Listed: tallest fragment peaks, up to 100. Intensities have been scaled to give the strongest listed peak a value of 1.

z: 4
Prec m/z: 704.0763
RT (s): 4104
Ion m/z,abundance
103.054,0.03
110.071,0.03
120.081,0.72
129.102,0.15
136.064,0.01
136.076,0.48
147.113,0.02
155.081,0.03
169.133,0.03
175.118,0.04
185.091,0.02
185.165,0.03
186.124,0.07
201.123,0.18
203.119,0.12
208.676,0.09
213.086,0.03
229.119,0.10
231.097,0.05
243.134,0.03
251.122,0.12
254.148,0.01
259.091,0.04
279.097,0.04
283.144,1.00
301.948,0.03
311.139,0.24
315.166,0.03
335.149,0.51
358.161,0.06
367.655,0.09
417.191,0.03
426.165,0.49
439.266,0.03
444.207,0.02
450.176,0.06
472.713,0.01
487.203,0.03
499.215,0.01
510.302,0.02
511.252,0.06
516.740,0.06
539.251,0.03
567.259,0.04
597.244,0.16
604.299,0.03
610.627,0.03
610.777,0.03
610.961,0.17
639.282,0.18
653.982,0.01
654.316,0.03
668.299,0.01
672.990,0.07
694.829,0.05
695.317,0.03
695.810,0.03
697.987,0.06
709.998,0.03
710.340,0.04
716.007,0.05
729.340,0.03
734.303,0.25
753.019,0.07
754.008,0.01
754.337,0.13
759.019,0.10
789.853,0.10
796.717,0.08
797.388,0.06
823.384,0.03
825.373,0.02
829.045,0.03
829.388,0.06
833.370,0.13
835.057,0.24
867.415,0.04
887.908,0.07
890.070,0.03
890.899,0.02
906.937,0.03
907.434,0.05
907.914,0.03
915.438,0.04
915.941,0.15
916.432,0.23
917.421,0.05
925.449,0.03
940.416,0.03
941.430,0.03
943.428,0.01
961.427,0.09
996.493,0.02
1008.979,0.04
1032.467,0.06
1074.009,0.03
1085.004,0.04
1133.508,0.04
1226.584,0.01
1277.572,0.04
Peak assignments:
y1 +R 175.118
y2 +C[Carbamidomethyl] 335.149
y3 +D 450.176
y4 +F 597.244
y5 +H 734.303
y5^2 367.655
y6 +V 833.370
y6^2 417.191
y7 +Q 961.427
y8 +A 1032.467
y8^2 516.740
y9 +T 1133.508
y9^2 567.259
y10^2 +S 610.777
y11 +G 1277.572
y11^2 639.282
y13^2 +TE 754.337
y14^2 +A 789.853
y16^2 +PV 887.908
y17^2 +G 916.432
y18^3 +K 653.982
y19^2 +G 1008.979
y19^3 672.990
y20^3 +E 716.007
y21^3 +E 759.019
y22^3 +I 796.717
y23^3 +D 835.057
b2 +FY 311.139
b3 +D 426.165
b4 +I 539.251
b5 +E 668.299
y7-H2O 943.428
y7-NH3^2 472.713
y17-NH3^2 907.914
a2 283.144
a4 511.252
GP internal 155.081
GK internal 186.124
DI-CO internal 201.123
TE-H2O internal 213.086
DI internal 229.119
TE internal 231.097
IE internal 243.134
GPV internal 254.148
EE internal 259.091
YD internal 279.097
EGK internal 315.166
DIE internal 358.161
EEGK internal 444.207
DIEE internal 487.203
imm(H) 110.071
imm(F) 120.081
imm(Y) 136.076
y18^3 13C 654.316
Possible sequences: {"FYDIEEGKGPVATEGSTAQVHFDC[Carbamidomethyl]R": "99%"}
Modifications: carbamidomethylation on C24 | Theoretical neutral mass: 2812.2763 Da | Mass error: -0.1 ppm | Explained intensity: 76% | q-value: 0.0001 | Observed mass: 2812.276 Da | Residues whose order the peaks leave open: F1-Y2, P10-V11, T13-E14

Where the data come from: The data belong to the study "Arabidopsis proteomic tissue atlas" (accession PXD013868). Taxonomy: Arabidopsis thaliana. Experimental condition: strain: Columbia-0; genotype: wild type. Digestion of the proteins employed trypsin. Note that the data were acquired on Q Exactive HF with HCD fragmentation.